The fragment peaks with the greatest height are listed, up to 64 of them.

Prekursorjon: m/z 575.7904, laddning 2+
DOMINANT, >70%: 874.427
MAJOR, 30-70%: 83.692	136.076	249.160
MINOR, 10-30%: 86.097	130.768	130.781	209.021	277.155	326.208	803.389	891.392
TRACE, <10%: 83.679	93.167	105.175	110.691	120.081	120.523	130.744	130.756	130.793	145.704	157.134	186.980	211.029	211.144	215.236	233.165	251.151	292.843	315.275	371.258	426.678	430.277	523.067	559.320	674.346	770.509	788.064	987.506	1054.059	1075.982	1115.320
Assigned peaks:
874.427 y8
136.076 imm. Y
249.160 a2
86.097 imm. L/I
803.389 y7
277.155 b2
430.277 y4
987.506 y9
674.346 y6
559.320 y5
Peptide call: YLAEDELRAA (99%)
Chemical formula: C50H79N13O18 | Theoretical neutral mass: 1149.5666 Da | Precursor mass error: -0.3 ppm | Explained intensity: 56% | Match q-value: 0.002 | Protein match: Platelet glycoprotein Ib beta chain (GP1BB, P13224) | Taxon: Homo sapiens | Order not fixed by the main ion series: L7-A10

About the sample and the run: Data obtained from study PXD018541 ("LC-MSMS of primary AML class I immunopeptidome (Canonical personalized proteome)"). Biological source: Homo sapiens. No protease step here; the peptides were measured undigested. The instrument was Q Exactive HF.